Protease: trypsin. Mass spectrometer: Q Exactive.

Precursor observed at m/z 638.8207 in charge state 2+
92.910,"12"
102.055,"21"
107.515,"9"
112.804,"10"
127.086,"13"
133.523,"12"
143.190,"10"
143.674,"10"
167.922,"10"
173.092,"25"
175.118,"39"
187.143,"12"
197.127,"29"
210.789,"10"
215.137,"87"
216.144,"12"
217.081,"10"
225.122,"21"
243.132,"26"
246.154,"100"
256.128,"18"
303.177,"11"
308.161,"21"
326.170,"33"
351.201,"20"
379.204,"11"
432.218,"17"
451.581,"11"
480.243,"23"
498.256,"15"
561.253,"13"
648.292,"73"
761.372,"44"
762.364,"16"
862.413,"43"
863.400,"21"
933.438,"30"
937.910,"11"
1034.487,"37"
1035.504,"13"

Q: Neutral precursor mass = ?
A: Using (m/z − 1.00728) × 2, the mass is 1275.627 Da.

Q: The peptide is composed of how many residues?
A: It has 12 residues.

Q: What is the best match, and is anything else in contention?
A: ELTATISEADAR - 0.99

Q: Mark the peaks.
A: 102.055 (a1); 173.092 (int. TA); 175.118 (y1); 215.137 (a2); 217.081 (int. SE); 225.122 (b2-H2O); 243.132 (b2); 246.154 (y2); 326.170 (b3-H2O); 432.218 (y4); 498.256 (b5-H2O); 561.253 (y5); 648.292 (y6); 761.372 (y7); 862.413 (y8); 1034.487 (y10)

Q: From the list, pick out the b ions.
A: b2.

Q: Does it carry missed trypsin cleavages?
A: Zero.